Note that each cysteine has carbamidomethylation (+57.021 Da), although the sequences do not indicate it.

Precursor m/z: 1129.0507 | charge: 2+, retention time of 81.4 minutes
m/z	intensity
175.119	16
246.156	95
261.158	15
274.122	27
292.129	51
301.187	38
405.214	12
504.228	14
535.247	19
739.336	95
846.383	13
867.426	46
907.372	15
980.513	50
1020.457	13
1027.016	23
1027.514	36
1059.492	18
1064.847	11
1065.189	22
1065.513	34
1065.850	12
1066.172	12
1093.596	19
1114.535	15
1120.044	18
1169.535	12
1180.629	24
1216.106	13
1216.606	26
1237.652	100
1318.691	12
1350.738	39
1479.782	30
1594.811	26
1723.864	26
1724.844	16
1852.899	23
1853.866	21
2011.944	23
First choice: SGFIEEDELGSILKGFSSDAR 0.99
Mods: none; Formula: C98H153N25O36; Mass error: -1.8 ppm; Explained intensity: 69%; Cleavages seen: 15 of 20; Source protein: Parvalbumin alpha (Pvalb, P32848); Organism: Mus musculus; Observed mass: 2256.087 Da
Fragment matches:
175.119 → y1
246.156 → y2
535.247 → y5
739.336 → y7
867.426 → y8
980.513 → y9
1093.596 → y10
1180.629 → y11
1237.652 → y12
1350.738 → y13
1479.782 → y14
1594.811 → y15
1723.864 → y16
1852.899 → y17
292.129 → b3
405.214 → b4
907.372 → b8
1020.457 → b9
2011.944 → b19
274.122 → b3-H2O
1120.044 → precursor-H2O 2+
261.158 → int(FI)

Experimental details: Sampled organism(s): Mus musculus. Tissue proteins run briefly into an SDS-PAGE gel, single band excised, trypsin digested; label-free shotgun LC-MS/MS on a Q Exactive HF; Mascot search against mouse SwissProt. Protease for the digest: trypsin. Instrument and fragmentation method: Q Exactive HF, HCD.